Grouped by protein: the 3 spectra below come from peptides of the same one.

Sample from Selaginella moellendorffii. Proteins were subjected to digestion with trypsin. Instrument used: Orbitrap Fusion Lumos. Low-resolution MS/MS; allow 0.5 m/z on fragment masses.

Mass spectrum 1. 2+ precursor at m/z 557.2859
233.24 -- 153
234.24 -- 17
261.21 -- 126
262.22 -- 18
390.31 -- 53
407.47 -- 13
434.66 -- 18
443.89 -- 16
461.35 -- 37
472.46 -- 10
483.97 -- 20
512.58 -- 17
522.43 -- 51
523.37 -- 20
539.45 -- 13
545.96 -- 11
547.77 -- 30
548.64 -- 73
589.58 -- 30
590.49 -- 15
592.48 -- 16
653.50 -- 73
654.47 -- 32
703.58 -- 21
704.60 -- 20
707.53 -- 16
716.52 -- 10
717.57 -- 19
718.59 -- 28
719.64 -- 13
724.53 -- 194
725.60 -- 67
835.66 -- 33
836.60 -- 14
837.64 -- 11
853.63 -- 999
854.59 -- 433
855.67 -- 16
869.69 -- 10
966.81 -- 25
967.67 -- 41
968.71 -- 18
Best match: FIEAMDFIK [0.99]
Fragment annotation:
- a2, 233.24
- b2, 261.21
- b4, 461.35
- y8++, 483.97
- y4, 522.43
- y4 isotope, 523.37
- p-H2O++, 548.64
- y5, 653.50
- y5 isotope, 654.47
- y6, 724.53
- y6 isotope, 725.60
- y7-H2O, 835.66
- y7, 853.63
- y8, 966.81
- b8, 967.67
- b8 isotope, 968.71

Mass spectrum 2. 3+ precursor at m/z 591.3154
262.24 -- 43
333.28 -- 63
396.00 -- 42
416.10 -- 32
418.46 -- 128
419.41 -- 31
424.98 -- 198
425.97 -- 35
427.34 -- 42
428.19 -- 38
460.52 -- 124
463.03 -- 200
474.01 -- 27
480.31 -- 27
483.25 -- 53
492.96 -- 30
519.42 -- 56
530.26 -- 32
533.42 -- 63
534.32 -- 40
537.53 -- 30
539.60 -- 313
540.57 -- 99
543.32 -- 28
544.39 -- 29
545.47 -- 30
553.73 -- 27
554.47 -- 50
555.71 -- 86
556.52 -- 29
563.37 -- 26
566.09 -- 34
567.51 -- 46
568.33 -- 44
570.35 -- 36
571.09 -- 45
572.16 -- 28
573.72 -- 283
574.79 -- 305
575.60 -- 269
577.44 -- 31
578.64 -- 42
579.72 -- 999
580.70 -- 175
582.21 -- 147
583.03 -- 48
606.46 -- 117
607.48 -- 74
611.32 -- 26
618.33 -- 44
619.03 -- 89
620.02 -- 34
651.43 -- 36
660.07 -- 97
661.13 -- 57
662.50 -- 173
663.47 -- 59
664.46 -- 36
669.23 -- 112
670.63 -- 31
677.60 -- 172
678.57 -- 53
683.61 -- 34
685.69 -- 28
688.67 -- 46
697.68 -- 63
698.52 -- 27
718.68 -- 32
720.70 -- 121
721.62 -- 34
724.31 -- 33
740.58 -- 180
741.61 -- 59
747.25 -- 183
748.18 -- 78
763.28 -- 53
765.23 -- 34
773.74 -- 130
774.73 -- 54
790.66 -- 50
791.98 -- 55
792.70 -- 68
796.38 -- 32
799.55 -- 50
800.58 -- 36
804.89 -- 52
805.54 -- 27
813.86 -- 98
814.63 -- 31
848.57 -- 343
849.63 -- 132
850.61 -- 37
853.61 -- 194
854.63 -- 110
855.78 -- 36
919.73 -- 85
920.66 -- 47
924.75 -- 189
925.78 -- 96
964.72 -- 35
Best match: ILVDIEGLAWEEAWK [0.99]
Fragment annotation:
- y2, 333.28
- b8-H2O++, 418.46
- y6++, 424.98
- y7++, 460.52
- b9++, 463.03
- y4, 533.42
- b5, 554.47
- y5, 662.50
- y5 isotope, 663.47
- b6, 683.61
- b13++, 720.70
- b7, 740.58
- b7 isotope, 741.61
- y13++, 773.74
- b14++, 813.86
- y6, 848.57
- y6 isotope, 849.63
- b8, 853.61
- b8 isotope, 854.63
- b9, 924.75
- b9 isotope, 925.78

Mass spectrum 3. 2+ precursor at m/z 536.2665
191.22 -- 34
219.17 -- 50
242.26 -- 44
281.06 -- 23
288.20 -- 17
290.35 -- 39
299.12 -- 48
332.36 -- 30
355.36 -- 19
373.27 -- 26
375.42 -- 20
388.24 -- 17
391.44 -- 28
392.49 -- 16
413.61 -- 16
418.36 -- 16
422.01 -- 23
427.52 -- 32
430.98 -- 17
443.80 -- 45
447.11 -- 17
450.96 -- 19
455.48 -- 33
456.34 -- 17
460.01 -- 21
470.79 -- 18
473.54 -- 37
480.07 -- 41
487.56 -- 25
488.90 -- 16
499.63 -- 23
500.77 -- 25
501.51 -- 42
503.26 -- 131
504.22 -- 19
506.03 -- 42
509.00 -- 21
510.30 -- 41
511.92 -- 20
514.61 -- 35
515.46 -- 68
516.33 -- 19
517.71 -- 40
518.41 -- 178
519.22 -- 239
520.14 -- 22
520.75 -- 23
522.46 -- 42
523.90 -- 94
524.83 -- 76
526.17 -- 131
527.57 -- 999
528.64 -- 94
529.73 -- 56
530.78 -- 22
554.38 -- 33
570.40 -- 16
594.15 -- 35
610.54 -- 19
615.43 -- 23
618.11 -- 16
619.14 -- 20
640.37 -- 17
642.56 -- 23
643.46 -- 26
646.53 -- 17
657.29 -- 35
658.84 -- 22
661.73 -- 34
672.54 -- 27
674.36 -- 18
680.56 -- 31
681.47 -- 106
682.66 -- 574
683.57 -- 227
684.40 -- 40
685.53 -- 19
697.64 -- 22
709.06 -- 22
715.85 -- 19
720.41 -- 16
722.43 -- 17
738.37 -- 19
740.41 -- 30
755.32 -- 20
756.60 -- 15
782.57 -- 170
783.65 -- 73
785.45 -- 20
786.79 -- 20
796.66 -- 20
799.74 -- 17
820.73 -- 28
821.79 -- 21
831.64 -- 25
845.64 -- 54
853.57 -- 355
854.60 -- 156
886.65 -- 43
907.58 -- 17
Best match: AFATYWNAK [0.99]
Fragment annotation:
- a2, 191.22
- b2, 219.17
- b3, 290.35
- y3, 332.36
- b4-H2O, 373.27
- b4, 391.44
- y4, 518.41
- p-H2O++, 527.57
- b5, 554.38
- y5, 681.47
- b6, 740.41
- y6, 782.57
- y6 isotope, 783.65
- y7, 853.57

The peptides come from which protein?
Alpha-1,4 glucan phosphorylase (PHS1, D8SZZ5).

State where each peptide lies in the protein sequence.
ILVDIEGLAWEEAWK (339-353), AFATYWNAK (632-640), FIEAMDFIK (759-767).

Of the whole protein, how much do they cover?
4% of the sequence (33 out of 857 residues).